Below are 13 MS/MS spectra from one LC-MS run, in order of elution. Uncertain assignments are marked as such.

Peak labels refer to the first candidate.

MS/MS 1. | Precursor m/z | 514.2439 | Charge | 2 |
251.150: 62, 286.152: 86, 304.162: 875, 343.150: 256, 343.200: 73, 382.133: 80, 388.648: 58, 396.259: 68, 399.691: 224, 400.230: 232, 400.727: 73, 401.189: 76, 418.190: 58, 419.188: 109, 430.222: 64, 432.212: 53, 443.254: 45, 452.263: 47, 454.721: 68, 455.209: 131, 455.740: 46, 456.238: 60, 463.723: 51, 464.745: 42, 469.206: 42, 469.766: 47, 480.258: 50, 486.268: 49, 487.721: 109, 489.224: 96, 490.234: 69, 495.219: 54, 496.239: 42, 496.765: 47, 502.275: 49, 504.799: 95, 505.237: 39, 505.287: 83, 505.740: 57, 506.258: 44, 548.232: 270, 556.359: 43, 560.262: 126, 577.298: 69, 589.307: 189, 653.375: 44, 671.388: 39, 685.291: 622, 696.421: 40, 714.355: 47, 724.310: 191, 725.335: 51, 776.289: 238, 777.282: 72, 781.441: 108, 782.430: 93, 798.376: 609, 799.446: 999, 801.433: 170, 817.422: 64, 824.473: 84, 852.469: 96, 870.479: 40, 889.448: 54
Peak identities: 304.162: y2 +ER | 419.188: y3 +D | 548.232: y4 +E | 685.291: y5 +H | 343.150: y5++ | 798.376: y6 +L | 399.691: y6++ | 463.723: y7++ +Q | 343.200: b3 +TQL | 480.258: b4 +H | 286.152: y2-H2O | 454.721: y7-H2O++ | 455.209: y7-NH3++ | 452.263: a4 | 505.237: parent-H2O++ | 251.150: internal-LH | 495.219: internal-LHED
Call: TQLHEDER 0.99
Modified residues: none
Formula: C41H66N14O17
Theoretical neutral mass: 1026.4730 Da
Bonds covered: 6 of 7
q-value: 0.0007
Residues the ladder does not order: E7-R8

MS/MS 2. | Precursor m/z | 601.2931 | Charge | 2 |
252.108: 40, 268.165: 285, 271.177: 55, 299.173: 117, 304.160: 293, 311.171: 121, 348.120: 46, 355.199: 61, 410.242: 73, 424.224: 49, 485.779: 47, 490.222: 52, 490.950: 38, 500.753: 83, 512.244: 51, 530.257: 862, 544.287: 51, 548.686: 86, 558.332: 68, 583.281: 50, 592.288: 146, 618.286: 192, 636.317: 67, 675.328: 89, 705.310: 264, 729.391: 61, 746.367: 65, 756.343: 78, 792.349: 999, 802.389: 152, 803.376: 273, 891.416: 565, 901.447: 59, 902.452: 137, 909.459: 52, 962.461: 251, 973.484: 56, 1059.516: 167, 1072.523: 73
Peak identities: 304.160: y2 +ER | 490.222: y4 +AD | 618.286: y6 +GA | 705.310: y7 +S | 792.349: y8 +S | 891.416: y9 +V | 962.461: y10 +A | 1059.516: y11 +P | 530.257: y11++ | 311.171: b4 | 410.242: b5 +V | 592.288: parent-H2O++ | 268.165: internal-PAV | 355.199: internal-PAVS
Call: AAPAVSSGAADER 0.99
Modified residues: none
Formula: C48H80N16O20
Theoretical neutral mass: 1200.5735 Da
Bonds covered: 8 of 12
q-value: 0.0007
Residues the ladder does not order: G8-A9, A10-D11, E12-R13

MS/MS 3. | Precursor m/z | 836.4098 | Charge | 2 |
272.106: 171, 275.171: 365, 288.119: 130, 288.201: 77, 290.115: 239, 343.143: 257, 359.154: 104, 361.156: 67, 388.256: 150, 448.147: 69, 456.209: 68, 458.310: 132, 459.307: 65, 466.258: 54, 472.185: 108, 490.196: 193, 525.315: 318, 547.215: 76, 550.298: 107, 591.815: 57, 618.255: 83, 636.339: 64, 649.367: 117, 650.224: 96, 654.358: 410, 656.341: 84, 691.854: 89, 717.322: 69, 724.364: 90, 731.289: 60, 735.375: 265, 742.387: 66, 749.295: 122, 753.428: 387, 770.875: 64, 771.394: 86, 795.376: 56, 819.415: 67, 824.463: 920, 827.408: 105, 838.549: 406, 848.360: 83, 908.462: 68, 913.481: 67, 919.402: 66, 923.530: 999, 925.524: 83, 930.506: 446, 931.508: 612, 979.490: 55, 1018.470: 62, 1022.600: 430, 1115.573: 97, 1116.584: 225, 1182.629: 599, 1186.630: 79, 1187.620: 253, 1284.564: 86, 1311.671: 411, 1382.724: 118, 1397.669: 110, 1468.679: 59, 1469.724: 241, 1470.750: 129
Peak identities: 275.171: y3 +AGK | 388.256: y4 +I | 525.315: y5 +H | 654.358: y6 +E | 753.428: y7 +V | 824.463: y8 +A | 923.530: y9 +V | 1022.600: y10 +V | 1182.629: y11 +C[+57.0215] | 591.815: y11++ | 1311.671: y12 +E | 656.341: y12++ | 1382.724: y13 +A | 691.854: y13++ | 1469.724: y14 +S | 735.375: y14++ | 290.115: b3 +MAS | 361.156: b4 +A | 490.196: b5 +E | 650.224: b6 +C[+57.0215] | 749.295: b7 +V | 848.360: b8 +V | 919.402: b9 +A | 1018.470: b10 +V | 1284.564: b12 +EH | 1397.669: b13 +I | 1468.679: b14 +A | 636.339: y6-H2O | 272.106: b3-H2O | 343.143: b4-H2O | 472.185: b5-H2O | 731.289: b7-H2O | 827.408: parent-H2O++ | 288.119: internal-SAE | 359.154: internal-ASAE | 448.147: internal-SAEC[+57.0215]
Call: MASAEC[+57.0215]VVAVEHIAGK 0.99
Modified residues: carbamidomethylation on C6
Formula: C70H118N20O23S2
Theoretical neutral mass: 1670.8120 Da
Bonds covered: 13 of 15
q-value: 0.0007
Residues the ladder does not order: M1-A2, G15-K16

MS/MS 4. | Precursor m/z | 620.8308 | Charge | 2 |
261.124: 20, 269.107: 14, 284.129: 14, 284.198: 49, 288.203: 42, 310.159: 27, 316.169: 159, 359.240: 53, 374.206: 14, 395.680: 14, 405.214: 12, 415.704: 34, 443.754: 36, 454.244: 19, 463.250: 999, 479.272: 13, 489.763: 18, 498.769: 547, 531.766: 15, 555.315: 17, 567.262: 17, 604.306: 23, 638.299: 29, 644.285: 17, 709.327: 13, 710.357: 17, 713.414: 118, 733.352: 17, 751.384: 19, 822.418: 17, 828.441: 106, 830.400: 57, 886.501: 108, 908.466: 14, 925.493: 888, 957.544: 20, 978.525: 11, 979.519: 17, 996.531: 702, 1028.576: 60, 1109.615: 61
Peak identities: 288.203: y2 +IR | 359.240: y3 +A | 713.414: y4 +K[+226.0776] | 828.441: y5 +D | 925.493: y6 +P | 463.250: y6++ | 996.531: y7 +A | 498.769: y7++ | 1109.615: y8 +I | 555.315: y8++ | 316.169: b3 +MIA | 908.466: y6-NH3 | 454.244: y6-H2O++ | 978.525: y7-H2O | 489.763: y7-H2O++ | 567.262: internal-PDK[+226.0776] | 638.299: internal-APDK[+226.0776] | 751.384: internal-PDK[+226.0776]AI
Call: MIAPDK[+226.0776]AIR 0.90
Modified residues: biotinylation on K6
Formula: C54H93N15O14S2
Theoretical neutral mass: 1239.6468 Da
Bonds covered: 7 of 8
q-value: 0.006
Residues the ladder does not order: I8-R9

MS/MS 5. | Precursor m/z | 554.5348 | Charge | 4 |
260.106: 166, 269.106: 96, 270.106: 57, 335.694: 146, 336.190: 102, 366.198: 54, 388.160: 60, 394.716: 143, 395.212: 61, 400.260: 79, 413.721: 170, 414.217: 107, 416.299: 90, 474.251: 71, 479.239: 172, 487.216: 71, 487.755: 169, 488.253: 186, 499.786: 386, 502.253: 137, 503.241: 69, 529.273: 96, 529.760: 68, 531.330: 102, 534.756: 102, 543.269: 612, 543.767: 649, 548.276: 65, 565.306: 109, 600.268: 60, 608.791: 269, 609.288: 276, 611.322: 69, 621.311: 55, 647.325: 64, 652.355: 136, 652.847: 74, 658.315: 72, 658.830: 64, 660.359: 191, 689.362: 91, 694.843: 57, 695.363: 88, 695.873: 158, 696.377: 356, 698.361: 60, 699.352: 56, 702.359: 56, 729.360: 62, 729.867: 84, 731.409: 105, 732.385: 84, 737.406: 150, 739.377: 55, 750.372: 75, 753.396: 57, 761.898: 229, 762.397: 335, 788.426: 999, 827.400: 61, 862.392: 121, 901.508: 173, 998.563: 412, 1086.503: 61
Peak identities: 416.299: y3 +RLK | 531.330: y4 +D | 731.409: y6 +AE | 788.426: y7 +G | 394.716: y7++ | 901.508: y8 +I | 998.563: y9 +P | 499.786: y9++ | 565.306: y10++ +M | 502.253: b4 | 413.721: b7++ +PVQ | 479.239: b8++ +M | 543.269: b9++ +Q | 608.791: b10++ +M | 750.372: y13-NH3++ | 534.756: b9-NH3++ | 260.106: internal-QM | 543.767: b9++ M+1 | 609.288: b10++ M+1
Call: LNHHPVQMQMPIGAEDRLK via the M+1 peak 0.85
Modified residues: none
Formula: C95H156N30O27S2
Theoretical neutral mass: 2213.1198 Da
Bonds covered: 10 of 18
Residues the ladder does not order: L1-H4, P5-Q7, A14-E15, R17-K19

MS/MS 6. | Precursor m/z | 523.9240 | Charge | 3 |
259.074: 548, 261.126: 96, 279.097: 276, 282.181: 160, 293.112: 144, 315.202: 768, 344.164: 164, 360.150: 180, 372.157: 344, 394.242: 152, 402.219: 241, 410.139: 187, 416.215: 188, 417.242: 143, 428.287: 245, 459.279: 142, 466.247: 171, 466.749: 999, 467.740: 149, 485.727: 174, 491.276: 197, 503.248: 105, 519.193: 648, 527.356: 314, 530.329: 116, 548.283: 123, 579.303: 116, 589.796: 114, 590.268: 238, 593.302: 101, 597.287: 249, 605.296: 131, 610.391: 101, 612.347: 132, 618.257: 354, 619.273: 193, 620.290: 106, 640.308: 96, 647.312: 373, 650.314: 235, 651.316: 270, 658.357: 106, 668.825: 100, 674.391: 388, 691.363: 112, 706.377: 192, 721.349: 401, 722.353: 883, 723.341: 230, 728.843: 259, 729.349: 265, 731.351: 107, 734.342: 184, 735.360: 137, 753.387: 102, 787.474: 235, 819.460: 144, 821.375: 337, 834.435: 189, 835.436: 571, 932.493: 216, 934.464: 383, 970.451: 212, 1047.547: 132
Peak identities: 597.287: y5 | 734.342: y6 +H | 821.375: y7 +S | 934.464: y8 +L | 467.740: y8++ | 1047.547: y9 +I | 589.796: y10++ +M | 647.312: y11++ +D | 728.843: y12++ +Y | 293.112: y2-H2O | 729.349: y12++ M+1
Call: IYDMILSHGKTEY 0.90
Modified residues: none
Formula: C71H108N16O22S
Theoretical neutral mass: 1568.7545 Da
Bonds covered: 8 of 12
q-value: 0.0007
Residues the ladder does not order: G9-Y13

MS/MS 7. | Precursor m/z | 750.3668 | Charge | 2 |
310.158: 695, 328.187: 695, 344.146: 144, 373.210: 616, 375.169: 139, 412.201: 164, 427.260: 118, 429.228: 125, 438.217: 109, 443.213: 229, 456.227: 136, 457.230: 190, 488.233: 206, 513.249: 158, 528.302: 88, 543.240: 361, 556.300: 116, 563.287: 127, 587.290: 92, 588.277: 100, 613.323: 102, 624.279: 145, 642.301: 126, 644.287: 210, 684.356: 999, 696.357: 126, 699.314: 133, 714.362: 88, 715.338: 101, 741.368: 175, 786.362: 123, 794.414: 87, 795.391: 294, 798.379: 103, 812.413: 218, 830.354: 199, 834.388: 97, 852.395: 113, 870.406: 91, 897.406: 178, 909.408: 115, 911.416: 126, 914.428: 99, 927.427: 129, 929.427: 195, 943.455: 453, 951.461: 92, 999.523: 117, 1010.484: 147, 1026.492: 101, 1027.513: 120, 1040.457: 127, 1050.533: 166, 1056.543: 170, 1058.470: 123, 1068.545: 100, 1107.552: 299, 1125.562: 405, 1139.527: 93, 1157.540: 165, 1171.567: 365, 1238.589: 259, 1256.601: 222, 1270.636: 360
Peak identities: 375.169: y3 +MPQ | 786.362: y5 +K[+226.0776]G | 328.187: b3 +VVE | 427.260: b4 +V | 613.323: b6 +DA | 714.362: b7 +T | 1068.545: b8 +K[+226.0776] | 1125.562: b9 +G | 563.287: b9++ | 1256.601: b10 +M | 642.301: y10-H2O++ | 696.357: b7-H2O | 1050.533: b8-H2O | 1107.552: b9-H2O | 1238.589: b10-H2O | 741.368: parent-H2O++ | 344.146: internal-EVD | 443.213: internal-VEVD | 513.249: internal-TK[+226.0776]G | 543.240: internal-K[+226.0776]GM | 644.287: internal-TK[+226.0776]GM
Call: VVEVDATK[+226.0776]GMPQ 0.90
Modified residues: biotinylation on K8
Formula: C64H106N16O21S2
Theoretical neutral mass: 1498.7160 Da
Bonds covered: 7 of 11
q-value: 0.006
Residues the ladder does not order: V1-E3, D5-A6, P11-Q12

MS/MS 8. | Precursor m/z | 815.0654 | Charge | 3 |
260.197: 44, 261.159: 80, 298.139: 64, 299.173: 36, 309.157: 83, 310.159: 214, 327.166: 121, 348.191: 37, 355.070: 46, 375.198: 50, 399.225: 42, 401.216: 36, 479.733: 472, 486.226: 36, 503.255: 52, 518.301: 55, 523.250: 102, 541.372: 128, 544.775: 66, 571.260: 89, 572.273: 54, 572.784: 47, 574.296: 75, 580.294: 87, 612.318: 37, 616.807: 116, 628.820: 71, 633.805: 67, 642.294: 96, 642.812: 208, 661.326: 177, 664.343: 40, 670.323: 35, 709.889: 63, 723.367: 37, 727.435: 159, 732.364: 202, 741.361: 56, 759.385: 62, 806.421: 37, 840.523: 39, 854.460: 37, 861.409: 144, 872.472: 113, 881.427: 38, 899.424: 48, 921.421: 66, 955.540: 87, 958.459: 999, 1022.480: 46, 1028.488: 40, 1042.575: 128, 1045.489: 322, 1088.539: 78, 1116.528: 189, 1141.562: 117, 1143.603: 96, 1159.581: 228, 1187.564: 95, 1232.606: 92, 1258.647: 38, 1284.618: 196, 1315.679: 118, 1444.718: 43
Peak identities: 375.198: y3 +AER | 503.255: y4 +Q | 574.296: y5 +A | 661.326: y6 +S | 732.364: y7 +A | 861.409: y8 +E | 958.459: y9 +P | 479.733: y9++ | 1045.489: y10 +S | 523.250: y10++ | 1116.528: y11 +A | 1187.564: y12 +A | 1284.618: y13 +P | 642.812: y13++ | 261.159: b2 +IF | 348.191: b3 +S | 518.301: b5 +AV | 872.472: b6 +K[+226.0776] | 1088.539: b8 +TD | 544.775: b8++ | 1159.581: b9 +A | 580.294: b9++ | 628.820: b10++ +P | 664.343: b11++ +A | 486.226: y4-NH3 | 633.805: y13-H2O++ | 401.216: b4-H2O | 854.460: b6-H2O | 1141.562: b9-H2O | 298.139: internal-PEA | 327.166: internal-PAAS | 612.318: internal-SAVK[+226.0776] | 642.294: internal-K[+226.0776]TDA | 670.323: internal-VK[+226.0776]TD
Call: IFSAVK[+226.0776]TDAPAASPEASAQAER 0.90
Modified residues: biotinylation on K6
Formula: C105H167N29O36S
Theoretical neutral mass: 2442.1849 Da
Bonds covered: 16 of 21
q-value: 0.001
Residues the ladder does not order: I1-F2, A4-V5, T7-D8, A20-R22

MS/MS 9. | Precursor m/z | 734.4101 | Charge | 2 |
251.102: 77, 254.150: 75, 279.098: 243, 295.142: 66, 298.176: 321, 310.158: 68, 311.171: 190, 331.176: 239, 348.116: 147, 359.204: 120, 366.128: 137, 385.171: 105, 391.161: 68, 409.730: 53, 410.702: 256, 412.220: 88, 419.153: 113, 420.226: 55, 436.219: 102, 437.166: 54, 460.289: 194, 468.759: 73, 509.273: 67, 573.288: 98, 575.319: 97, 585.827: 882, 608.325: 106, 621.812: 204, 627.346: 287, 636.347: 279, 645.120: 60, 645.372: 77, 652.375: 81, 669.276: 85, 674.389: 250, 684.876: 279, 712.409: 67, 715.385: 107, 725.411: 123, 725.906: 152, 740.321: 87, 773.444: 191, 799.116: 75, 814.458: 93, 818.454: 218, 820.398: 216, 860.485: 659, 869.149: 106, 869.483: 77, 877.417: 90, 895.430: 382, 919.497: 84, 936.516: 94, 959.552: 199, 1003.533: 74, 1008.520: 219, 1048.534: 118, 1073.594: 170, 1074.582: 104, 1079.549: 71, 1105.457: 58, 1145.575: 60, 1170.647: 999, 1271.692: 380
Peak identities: 773.444: y7 | 860.485: y8 +S | 959.552: y9 +V | 1073.594: y10 +N | 1170.647: y11 +P | 1271.692: y12 +T | 298.176: b3 +VPT | 509.273: b5 +PN | 725.411: parent-H2O++ | 725.906: parent-NH3++ | 311.171: internal-PNV | 412.220: internal-TPNV
Call: VPTPNVSLVDLTVN 0.70

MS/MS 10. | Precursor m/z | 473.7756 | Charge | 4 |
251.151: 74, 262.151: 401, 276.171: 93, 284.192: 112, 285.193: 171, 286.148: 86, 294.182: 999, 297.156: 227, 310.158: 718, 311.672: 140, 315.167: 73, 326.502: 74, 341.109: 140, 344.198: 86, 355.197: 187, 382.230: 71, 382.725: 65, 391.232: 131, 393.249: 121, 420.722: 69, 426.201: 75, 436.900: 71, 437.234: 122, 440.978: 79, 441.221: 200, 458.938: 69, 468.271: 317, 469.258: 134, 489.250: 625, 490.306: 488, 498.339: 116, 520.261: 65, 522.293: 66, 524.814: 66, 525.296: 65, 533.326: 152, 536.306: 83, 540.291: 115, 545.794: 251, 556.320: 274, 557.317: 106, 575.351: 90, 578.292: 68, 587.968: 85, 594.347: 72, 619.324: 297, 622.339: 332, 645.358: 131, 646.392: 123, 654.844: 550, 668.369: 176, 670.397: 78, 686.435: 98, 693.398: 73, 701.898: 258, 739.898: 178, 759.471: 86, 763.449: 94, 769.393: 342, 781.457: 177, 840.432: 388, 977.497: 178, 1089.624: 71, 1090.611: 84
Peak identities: 294.182: y2 +FK | 393.249: y3 +V | 490.306: y4 +P | 556.320: y8++ | 668.369: b6 | 781.457: b7 +I | 391.232: b7++ | 468.271: b9++ +PG | 524.814: b10++ +L | 701.898: b11++ +K[+226.0776] | 276.171: y2-H2O | 297.156: b3-NH3 | 763.449: b7-H2O | 382.230: b7-H2O++ | 344.198: internal-PVF | 355.197: internal-KPE | 622.339: internal-PGLK[+226.0776]
Call: NAKPEKIPGLK[+226.0776]PVFK 0.90
Modified residues: biotinylation on K11
Formula: C89H146N22O21S
Theoretical neutral mass: 1891.0754 Da
Bonds covered: 7 of 14
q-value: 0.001
Residues the ladder does not order: N1-K6, P8-G9, F14-K15

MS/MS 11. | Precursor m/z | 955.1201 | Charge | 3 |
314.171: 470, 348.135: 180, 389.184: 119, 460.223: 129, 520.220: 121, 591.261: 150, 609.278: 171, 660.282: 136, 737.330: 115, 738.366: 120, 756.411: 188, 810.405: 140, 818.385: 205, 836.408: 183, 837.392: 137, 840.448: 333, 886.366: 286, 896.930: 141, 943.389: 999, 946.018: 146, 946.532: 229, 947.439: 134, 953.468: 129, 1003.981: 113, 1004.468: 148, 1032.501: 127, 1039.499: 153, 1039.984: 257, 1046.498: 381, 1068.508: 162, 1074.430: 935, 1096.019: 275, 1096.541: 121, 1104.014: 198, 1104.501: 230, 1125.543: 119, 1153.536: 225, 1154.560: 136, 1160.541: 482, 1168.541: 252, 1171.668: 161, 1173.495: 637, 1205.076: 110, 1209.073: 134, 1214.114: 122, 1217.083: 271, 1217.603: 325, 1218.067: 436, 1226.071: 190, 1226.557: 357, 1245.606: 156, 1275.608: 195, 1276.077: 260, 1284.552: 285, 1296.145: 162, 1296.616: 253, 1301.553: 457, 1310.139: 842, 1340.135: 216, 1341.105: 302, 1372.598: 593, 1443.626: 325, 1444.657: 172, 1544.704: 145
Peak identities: 1444.657: y13 | 1168.541: y21++ | 1226.071: y22++ +D | 1275.608: y23++ +V | 1340.135: y24++ +E | 314.171: b3 +AIE | 1039.499: b19++ | 1096.019: b20++ +L | 1160.541: b21++ +E | 1217.083: b22++ +L | 1245.606: b23++ +G | 1310.139: b24++ +E | 837.392: b8-H2O
Call: AIEVDPTEAEAHRDAALC[+57.0215]QLELGEPE 0.90
Modified residues: carbamidomethylation on C18
Formula: C120H191N33O46S
Theoretical neutral mass: 2862.3342 Da
Bonds covered: 11 of 25
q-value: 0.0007
Residues the ladder does not order: A1-I2, P6-R13, D14-Q19, P25-E26

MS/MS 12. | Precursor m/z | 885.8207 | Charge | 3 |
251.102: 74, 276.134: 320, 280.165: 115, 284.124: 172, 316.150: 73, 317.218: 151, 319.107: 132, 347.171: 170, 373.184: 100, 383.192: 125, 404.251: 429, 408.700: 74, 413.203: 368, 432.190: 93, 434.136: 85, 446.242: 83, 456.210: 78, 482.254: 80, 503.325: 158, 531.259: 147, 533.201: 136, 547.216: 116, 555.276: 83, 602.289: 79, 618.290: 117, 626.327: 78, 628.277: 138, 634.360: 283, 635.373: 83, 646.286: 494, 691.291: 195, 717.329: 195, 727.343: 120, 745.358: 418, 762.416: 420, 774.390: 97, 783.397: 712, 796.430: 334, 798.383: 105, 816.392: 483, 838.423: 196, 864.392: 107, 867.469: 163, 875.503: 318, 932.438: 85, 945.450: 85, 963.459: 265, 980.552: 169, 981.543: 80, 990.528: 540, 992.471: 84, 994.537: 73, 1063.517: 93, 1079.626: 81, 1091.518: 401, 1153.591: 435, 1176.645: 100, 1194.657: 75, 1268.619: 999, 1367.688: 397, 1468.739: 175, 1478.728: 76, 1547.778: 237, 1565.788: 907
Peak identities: 796.430: y7 | 867.469: y8 +A | 980.552: y9 +L | 1079.626: y10 +V | 994.537: b7 | 1194.657: b9 +SI | 1176.645: b9-H2O
Call: VQAEK[+226.0776]LVSIPADVVLAPQVEAPR 0.40

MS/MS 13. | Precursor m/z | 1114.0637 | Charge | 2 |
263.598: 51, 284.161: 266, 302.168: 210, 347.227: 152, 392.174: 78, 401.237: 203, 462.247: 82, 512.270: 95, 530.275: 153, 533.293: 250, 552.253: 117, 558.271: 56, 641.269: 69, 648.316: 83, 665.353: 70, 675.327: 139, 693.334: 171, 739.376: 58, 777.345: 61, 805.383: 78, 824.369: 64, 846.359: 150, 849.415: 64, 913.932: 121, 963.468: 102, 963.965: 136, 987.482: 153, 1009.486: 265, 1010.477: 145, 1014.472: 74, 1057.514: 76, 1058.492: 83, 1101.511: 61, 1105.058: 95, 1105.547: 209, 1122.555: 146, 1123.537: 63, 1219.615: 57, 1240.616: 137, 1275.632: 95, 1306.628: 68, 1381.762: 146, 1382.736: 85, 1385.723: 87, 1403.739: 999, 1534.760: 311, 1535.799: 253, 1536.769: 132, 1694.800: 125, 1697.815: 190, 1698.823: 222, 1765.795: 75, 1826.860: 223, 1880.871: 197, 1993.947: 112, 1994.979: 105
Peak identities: none made
Call: unidentified

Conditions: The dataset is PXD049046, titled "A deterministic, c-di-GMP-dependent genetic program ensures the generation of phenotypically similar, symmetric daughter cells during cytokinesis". The biological source of the sample is Myxococcus xanthus. Protease used: trypsin. The fragmentation method was HCD, and the measurements were made on Orbitrap Exploris 480.